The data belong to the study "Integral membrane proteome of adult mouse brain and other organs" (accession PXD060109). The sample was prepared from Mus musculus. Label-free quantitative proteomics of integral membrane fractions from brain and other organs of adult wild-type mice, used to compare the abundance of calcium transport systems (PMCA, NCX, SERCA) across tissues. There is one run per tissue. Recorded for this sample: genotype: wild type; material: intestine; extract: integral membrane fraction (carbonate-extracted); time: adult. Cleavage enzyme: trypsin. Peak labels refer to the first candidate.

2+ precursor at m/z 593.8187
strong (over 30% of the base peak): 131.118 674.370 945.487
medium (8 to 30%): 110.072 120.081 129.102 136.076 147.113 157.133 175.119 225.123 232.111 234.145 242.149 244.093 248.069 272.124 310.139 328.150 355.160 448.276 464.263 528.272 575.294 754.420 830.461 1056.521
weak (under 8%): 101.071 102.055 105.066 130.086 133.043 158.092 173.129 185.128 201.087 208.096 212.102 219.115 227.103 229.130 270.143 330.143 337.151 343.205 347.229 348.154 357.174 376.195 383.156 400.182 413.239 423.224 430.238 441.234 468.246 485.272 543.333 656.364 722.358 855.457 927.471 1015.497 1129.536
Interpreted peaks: 147.113 y1, 234.145 y2, 347.229 y3, 448.276 y4, 674.370 y6, 830.461 y8, 945.487 y9, 242.149 b2, 357.174 b3, 129.102 y1-H2O, 130.086 y1-NH3, 656.364 y6-H2O, 927.471 y9-H2O, 1056.521 y10-NH3, 528.272 y10-H2O++, 225.123 b2-NH3, 227.103 internal PE, 244.093 internal QD, 272.124 internal DGV, 310.139 internal PET-H2O, 328.150 internal PET, 400.182 internal QDGV, 441.234 internal PETI, 101.071 imm. Q, 102.055 imm. E
Top hit: LQDGVPETISK (prob. 99%)
Mods: none
Calculated monoisotopic mass: 1185.6241 Da
Share of listed intensity explained: 56%
Cleavages seen: 7 of 10
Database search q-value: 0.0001
Protein: Phospholipid-transporting ATPase IC (Atp8b1, Q148W0)
Protein positions: 710-720
Organism: Mus musculus
Observed mass: 1185.623 Da
Order not shown by the fragments: L1-Q2, G4-V5, P6-E7